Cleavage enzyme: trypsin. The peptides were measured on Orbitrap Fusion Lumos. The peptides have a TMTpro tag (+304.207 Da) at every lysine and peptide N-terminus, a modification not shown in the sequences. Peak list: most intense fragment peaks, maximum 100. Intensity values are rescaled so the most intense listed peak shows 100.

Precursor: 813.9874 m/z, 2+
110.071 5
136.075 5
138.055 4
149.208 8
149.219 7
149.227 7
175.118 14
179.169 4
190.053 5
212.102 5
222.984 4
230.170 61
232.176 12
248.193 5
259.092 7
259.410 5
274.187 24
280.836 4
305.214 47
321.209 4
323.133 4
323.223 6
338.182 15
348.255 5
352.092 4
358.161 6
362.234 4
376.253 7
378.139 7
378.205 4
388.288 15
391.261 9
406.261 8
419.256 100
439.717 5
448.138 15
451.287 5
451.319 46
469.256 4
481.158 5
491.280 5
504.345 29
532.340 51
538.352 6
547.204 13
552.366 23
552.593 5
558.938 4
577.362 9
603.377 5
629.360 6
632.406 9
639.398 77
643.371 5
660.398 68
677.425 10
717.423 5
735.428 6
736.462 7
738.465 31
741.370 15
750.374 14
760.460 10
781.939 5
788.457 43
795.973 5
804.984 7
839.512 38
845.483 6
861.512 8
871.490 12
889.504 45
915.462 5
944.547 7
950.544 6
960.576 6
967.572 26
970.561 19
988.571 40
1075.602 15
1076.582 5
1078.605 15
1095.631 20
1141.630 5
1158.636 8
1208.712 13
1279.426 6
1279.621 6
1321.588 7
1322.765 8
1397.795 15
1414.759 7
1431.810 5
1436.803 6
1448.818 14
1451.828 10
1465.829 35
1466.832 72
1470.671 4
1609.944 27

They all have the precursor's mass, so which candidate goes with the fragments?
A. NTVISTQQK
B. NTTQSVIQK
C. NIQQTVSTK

It's C: NIQQTVSTK.

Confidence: confident, 99%
Identified fragments: {"419.256": "b1", "639.398": "y3", "660.398": "b3", "532.340": "b2", "305.214": "tag ion", "451.319": "y1", "889.504": "b5", "788.457": "b4", "988.571": "b6", "839.512": "y5", "738.465": "y4", "504.345": "a2", "967.572": "y6", "552.366": "y2", "1095.631": "y7", "970.561": "b6-H2O", "1075.602": "b7", "1078.605": "y7-NH3", "1208.712": "y8", "871.490": "b5-H2O", "760.460": "a4", "632.406": "a3", "391.261": "a1", "861.512": "a5", "1158.636": "b8-H2O", "804.984": "p-H2O^2", "950.544": "y6-NH3", "960.576": "a6", "643.371": "b3-NH3"}